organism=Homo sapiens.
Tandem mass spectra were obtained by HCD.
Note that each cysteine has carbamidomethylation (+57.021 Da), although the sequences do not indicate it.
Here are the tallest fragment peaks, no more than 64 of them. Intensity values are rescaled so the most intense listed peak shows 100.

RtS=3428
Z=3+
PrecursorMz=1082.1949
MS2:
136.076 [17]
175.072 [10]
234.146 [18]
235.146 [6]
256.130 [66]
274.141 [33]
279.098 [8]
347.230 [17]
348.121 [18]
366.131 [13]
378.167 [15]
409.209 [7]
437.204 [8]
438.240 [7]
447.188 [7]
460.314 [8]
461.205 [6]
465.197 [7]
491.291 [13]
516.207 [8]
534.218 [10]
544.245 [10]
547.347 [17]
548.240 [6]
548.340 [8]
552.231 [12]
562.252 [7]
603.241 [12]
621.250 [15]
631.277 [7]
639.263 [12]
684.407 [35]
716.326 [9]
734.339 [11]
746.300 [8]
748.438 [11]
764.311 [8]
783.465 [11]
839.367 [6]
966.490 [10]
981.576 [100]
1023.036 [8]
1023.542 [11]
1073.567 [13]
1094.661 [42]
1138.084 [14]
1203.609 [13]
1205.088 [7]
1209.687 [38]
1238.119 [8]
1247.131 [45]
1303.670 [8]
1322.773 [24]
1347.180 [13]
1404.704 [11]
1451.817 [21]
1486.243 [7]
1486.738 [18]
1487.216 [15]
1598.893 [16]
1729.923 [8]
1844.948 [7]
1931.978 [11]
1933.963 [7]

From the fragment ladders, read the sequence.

Precursor at m/z 1082.1949 and 3+, hence neutral mass 3243.563 Da.

y series, reading in from the C-terminus, initial value water plus a proton (19.018):
y2 234.146: +215.128 = a gap, perhaps K + S
y3 347.230: +113.084 = L/I
y4 460.314: +113.084 = L/I
y5 547.347: +87.033 = S
y6 684.407: +137.060 = H
y 981.576: +297.169 = a gap of unknown composition
y 1094.661: +113.085 = L/I
y 1209.687: +115.026 = D
y 1322.773: +113.086 = L/I
y 1451.817: +129.044 = E
y 1598.893: +147.076 = F
y 1729.923: +131.030 = M
y 1844.948: +115.025 = D
y 1931.978: +87.030 = S
MH+ - last y ion: 1312.59 = a gap of unknown composition

The b-ion series, read from the N-terminus, with a start of 1.007 (one proton):
b2 175.072: +174.065 = tentatively S + S
b3 274.141: +99.069 = V
b4 437.204: +163.063 = Y
b5 552.231: +115.027 = D
b6 639.263: +87.032 = S

Given the precursor mass, the b ion at 639.263 and the y ion at 1931.978 break bonds that are 674.34 apart: a gap of unknown composition

Reading, N- to C-terminus: <gap 174.065>VYDS<gap 674.34>SDMFELDL<gap 297.169>HSLL<gap 215.128> (unresolved stretches are given as masses). L stands for leucine or isoleucine, which have the same mass.

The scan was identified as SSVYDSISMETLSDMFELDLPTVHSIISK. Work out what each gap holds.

174.065: SS, 174.064 by calculation
674.34: ISMETL, 674.331 by calculation
297.169: PTV, 297.169 by calculation
215.128: SK, 215.127 by calculation
Peptide mass: 3243.557 Da (calculated).

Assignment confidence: secure
What each peak is:
- 136.076: imm(Y)
- 175.072: b(2)
- 234.146: y(2)
- 256.130: b(3)-H2O
- 274.141: b(3)
- 279.098: int(YD)
- 347.230: y(3)
- 348.121: int(SME)
- 366.131: int(YDS)
- 378.167: int(VYD)
- 409.209: a(4)
- 437.204: b(4)
- 460.314: y(4)
- 461.205: int(ISME)
- 465.197: int(SVYD)
- 491.291: y(9)(2+)
- 534.218: b(5)-H2O
- 547.347: y(5)
- 552.231: b(5)
- 621.250: b(6)-H2O
- 639.263: b(6)
- 684.407: y(6)
- 734.339: b(7)-H2O
- 966.490: y(17)(2+)
- 981.576: y(9)
- 1023.036: y(18)(2+)
- 1023.542: y(18)(2+) iso1
- 1073.567: y(19)(2+)
- 1094.661: y(10)
- 1138.084: y(20)(2+)
- 1203.609: y(21)(2+)
- 1209.687: y(11)
- 1238.119: y(22)-H2O(2+)
- 1247.131: y(22)(2+)
- 1303.670: y(23)(2+)
- 1322.773: y(12)
- 1347.180: y(24)(2+)
- 1404.704: y(25)(2+)
- 1451.817: y(13)
- 1598.893: y(14)
- 1729.923: y(15)
- 1844.948: y(16)
- 1931.978: y(17)